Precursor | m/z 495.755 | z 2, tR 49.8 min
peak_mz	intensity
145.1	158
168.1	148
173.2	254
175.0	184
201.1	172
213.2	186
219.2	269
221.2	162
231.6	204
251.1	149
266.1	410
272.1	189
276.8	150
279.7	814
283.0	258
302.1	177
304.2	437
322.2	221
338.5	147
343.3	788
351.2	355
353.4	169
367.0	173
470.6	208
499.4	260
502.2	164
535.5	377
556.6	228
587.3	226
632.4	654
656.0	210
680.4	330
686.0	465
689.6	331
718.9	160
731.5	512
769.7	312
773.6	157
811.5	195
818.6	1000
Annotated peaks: 343.3 y3 +APR, 731.5 y7, 818.6 y8 +S, 173.2 b2 +TA, 499.4 b6-H2O
Likeliest peptide: TASSGLMAPR [0.99]
Mods: none
Elemental formula: C40H71N13O14S
Monoisotopic mass: 989.4964 Da
Intensity explained: 24%
Backbone bonds with an ion: 3 of 9
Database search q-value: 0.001
Protein: V-type proton ATPase subunit S1 (Atp6ap1, Q9R1Q9)
Species: Mus musculus
Measured neutral mass: 989.495 Da
Order not fixed by the main ion series: T1-A2, S4-M7, A8-R10

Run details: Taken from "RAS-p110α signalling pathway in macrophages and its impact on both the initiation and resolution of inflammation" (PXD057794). Sample organism: Mus musculus. The study asks how disrupting RAS binding to the PI3K p110α subunit (Pik3ca RBD mutant) changes macrophage function during inflammation. Label-free secretome proteomics compared bone marrow-derived macrophages from wild-type and RBD-mutant mice, unstimulated or phagocytosing apoptotic LKR10 cells, with apoptotic LKR10 cells alone as a control. There were three biological replicates per group, each run in technical duplicate. Recorded for this sample: material: culture supernatant (secretome). The peptides come from proteins digested with trypsin. What were the spectra measured on? Q Exactive. The fragment scans are low resolution (about ±0.5 m/z).